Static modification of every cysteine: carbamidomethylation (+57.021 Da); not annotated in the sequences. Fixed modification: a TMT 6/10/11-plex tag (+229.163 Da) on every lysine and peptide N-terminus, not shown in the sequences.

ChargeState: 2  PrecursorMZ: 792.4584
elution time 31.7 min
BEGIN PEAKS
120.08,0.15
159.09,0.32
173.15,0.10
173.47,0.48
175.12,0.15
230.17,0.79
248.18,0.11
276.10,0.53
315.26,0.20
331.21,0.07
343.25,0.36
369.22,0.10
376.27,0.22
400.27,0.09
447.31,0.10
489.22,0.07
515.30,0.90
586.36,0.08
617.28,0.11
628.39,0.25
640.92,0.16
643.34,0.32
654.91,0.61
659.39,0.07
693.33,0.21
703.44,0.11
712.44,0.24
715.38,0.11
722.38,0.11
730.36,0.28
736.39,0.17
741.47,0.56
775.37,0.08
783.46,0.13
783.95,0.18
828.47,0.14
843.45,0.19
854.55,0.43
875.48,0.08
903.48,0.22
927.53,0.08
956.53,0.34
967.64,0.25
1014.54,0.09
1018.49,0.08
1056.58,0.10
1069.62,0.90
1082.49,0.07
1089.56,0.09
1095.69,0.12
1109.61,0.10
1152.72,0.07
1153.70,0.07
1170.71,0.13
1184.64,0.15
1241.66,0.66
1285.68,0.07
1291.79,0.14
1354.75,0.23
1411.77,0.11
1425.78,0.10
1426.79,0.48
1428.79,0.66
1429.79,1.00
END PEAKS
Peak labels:
m/z 276.10: y2
m/z 489.22: y4
m/z 617.28: y5
m/z 730.36: y6
m/z 843.45: y7
m/z 956.53: y8
m/z 1069.62: y9
m/z 1184.64: y10
m/z 1241.66: y11
m/z 343.25: b1
m/z 400.27: b2
m/z 515.30: b3
m/z 628.39: b4
m/z 741.47: b5
m/z 854.55: b6
m/z 967.64: b7
m/z 1095.69: b8
m/z 1152.72: b9
m/z 654.91: b10++
m/z 703.44: b11++
m/z 1291.79: b10-NH3
m/z 315.26: a1
m/z 783.46: p-H2O++
m/z 783.95: p-NH3++
m/z 230.17: whole tag
Ranked matches:
* LGDILILQGRPC | 99%
Theoretical neutral mass: 1582.9068 Da
Mass error: -2.9 ppm
Share of listed intensity explained: 54%
Cleavages seen: 11 of 11
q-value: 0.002
Organism: Chaetomium thermophilum
Measured neutral mass: 1582.902 Da

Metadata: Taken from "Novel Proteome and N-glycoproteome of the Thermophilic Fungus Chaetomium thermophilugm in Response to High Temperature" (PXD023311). The origin of the sample is Thermochaetoides thermophila. Experimental condition: strain: CGMCC 3.17990; material: mycelium; medium: CCM medium; time: 3 days growth; temperature: 30, 50 and 55 °C mixed in one TMT set; fraction: 5. enzyme=trypsin. The mass spectrometer used was Q Exactive Plus, with HCD as the fragmentation method.